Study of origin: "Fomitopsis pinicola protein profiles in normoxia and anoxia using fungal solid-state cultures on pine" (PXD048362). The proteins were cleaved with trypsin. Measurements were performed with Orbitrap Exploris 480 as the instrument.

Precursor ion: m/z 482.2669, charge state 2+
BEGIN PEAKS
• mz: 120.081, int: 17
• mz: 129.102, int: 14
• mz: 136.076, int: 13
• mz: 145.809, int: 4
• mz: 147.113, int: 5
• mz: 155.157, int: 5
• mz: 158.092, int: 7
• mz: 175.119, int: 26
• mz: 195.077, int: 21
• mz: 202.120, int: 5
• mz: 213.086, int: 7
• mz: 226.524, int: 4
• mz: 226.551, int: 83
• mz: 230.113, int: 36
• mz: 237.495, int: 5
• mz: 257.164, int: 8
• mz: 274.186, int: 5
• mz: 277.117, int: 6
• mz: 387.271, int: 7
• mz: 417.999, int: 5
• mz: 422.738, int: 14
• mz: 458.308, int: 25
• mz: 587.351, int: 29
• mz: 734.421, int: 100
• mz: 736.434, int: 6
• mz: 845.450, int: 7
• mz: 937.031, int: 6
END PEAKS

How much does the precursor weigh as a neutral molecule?
The m/z less the proton mass (1.00728), all multiplied by 2, is 962.519 Da.

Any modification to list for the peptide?
No modification to report.

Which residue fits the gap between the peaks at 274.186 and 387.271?
A difference of 113.085 is observed; it matches leucine or isoleucine (L/I), residue mass 113.084.

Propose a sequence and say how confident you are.
TQFEALVR, 0.99

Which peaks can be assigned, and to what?
734.421 y6 | 230.113 b2 | 587.351 y5 | 175.119 y1 | 458.308 y4 | 120.081 F immonium | 422.738 y7-H2O^2 | 257.164 y2-NH3 | 845.450 y7-NH3 | 213.086 b2-NH3 | 387.271 y3 | 158.092 y1-NH3 | 277.117 int FE | 202.120 a2 | 274.186 y2

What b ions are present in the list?
b2.

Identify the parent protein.
NAD-binding protein (FOMPIDRAFT_160885, S8DT83, Fomitopsis schrenkii), residues 296 to 303.

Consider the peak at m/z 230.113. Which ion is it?
The ion b2 gives the peak at m/z 230.113; it corresponds to the first 2 residues (TQ), charge 1+.

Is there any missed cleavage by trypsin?
Zero.